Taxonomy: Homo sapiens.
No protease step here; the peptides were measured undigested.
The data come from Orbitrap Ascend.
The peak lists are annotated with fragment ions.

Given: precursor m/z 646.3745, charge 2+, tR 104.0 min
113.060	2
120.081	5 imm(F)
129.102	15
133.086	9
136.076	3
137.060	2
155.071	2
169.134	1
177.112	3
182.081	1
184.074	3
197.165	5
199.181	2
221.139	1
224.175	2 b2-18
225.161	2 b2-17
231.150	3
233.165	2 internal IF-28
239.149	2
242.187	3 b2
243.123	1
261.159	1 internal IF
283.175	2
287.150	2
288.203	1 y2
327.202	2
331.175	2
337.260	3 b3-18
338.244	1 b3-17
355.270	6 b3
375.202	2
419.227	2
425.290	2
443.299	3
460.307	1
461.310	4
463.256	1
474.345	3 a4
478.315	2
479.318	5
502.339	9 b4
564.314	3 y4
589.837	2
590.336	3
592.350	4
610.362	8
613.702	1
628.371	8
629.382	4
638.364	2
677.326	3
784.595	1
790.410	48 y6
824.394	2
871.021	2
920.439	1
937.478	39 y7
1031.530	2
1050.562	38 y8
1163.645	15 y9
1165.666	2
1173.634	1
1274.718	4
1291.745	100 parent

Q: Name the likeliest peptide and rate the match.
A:
1. KLIFPEFERL [99%]

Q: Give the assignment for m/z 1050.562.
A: m/z 1050.562 represents y8, namely the last 8 residues (IFPEFERL), charge 1+.

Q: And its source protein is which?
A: Guanylate cyclase soluble subunit alpha-1 (GUCY1A1, Q02108), residues 80 to 89.